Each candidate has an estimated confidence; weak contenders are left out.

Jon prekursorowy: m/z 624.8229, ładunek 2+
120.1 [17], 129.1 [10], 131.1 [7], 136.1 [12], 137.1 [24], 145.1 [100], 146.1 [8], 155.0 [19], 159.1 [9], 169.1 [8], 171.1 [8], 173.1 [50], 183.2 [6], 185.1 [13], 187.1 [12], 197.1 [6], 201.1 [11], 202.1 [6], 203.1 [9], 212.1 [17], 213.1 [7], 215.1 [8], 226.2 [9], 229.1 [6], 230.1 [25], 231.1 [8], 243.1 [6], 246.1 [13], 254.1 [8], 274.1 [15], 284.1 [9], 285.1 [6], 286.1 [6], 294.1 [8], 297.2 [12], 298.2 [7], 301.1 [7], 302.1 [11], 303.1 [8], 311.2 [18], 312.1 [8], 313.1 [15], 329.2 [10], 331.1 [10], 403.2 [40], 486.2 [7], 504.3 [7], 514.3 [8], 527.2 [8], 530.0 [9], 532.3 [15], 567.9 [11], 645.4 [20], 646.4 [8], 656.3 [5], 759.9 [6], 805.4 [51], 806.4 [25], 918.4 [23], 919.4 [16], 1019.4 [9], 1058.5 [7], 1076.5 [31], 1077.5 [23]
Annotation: F immonium (120.1); y1-H2O (137.1); a2 (145.1); y1 or b2-H2O (155.0); b2 (173.1); b3-H2O (212.1); b3 (230.1); y2-H2O (284.1); y2 (302.1); b4-H2O (313.1); b4 (331.1); y3 (403.2); y4-H2O (514.3); y4 (532.3); y5 (645.4); y5 iso1 (646.4); y6 (805.4); y6 iso1 (806.4); y7 (918.4); y7 iso1 (919.4); y8 (1019.4); y9-H2O (1058.5); y9 (1076.5); y9 iso1 (1077.5)
Assignment: TAGTIC(+57.02)LETFK(+8.01)
Chance of being right: 0.99
Mods: carbamidomethylation on C6 and a heavy SILAC label on K11
Intensity explained: 62%
Bonds covered: 8 of 10
Precursor neutral mass: 1247.631 Da
Residues whose order the peaks leave open: T1-A2, F10-K11

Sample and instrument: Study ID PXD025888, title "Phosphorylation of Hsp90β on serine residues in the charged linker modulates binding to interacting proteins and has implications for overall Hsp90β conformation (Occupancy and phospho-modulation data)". The biological source of the sample is Homo sapiens. Tandem mass spectra were obtained on Orbitrap Fusion. Expect fragment mass errors of up to 0.5 m/z.